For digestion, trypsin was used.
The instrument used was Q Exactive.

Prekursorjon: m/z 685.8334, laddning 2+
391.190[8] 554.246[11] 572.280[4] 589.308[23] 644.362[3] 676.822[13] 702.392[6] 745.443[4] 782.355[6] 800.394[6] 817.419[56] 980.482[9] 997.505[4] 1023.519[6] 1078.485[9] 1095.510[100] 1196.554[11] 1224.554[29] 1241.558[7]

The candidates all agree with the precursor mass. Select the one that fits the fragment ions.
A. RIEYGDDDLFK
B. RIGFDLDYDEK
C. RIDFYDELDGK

RIGFDLDYDEK, listed as B. Matches among the b and y ions: 1 for A, 8 for B and 1 for C.

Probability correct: 99%
Fragment annotation: 554.246 (y4), 572.280 (b5-NH3), 589.308 (b5), 676.822 (p-H2O++), 702.392 (b6), 782.355 (y6), 800.394 (b7-NH3), 817.419 (b7), 980.482 (b8), 1078.485 (b9-NH3), 1095.510 (b9), 1196.554 (y10-H2O), 1224.554 (b10)